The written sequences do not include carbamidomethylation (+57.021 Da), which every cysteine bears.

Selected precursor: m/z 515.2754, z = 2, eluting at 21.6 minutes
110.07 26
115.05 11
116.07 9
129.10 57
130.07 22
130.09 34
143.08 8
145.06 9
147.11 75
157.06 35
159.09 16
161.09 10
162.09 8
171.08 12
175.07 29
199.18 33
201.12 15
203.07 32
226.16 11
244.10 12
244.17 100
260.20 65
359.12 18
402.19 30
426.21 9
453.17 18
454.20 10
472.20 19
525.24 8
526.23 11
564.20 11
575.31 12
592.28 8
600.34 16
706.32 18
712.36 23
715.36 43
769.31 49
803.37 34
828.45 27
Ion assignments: 129.10 -> y1-H2O, 130.09 -> y1-NH3, 147.11 -> y1, 199.18 -> a2, 402.19 -> y7++, 526.23 -> internal PNANE, 592.28 -> y5, 706.32 -> y6, 803.37 -> y7
Top candidate: LLPNANEMK
P(correct): 99%
Mods: none
Monoisotopic mass: 1028.5325 Da
Mass error: +3.7 ppm
Backbone bonds with an ion: 4 of 8
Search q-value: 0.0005
Precursor neutral mass: 1028.536 Da
Residues whose order the peaks leave open: A5-M8

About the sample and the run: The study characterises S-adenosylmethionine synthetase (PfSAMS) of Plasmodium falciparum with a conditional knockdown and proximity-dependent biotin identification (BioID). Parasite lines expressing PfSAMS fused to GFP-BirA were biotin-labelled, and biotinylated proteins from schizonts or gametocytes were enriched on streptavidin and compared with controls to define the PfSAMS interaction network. The sample: organism: Plasmodium falciparum; strain: NF54; extract: streptavidin pull-down of biotinylated proteins; method: nanoLC-MS/MS Orbitrap Exploris 480 DDA positive mode. The peptides result from digestion with trypsin. Which fragmentation method? HCD.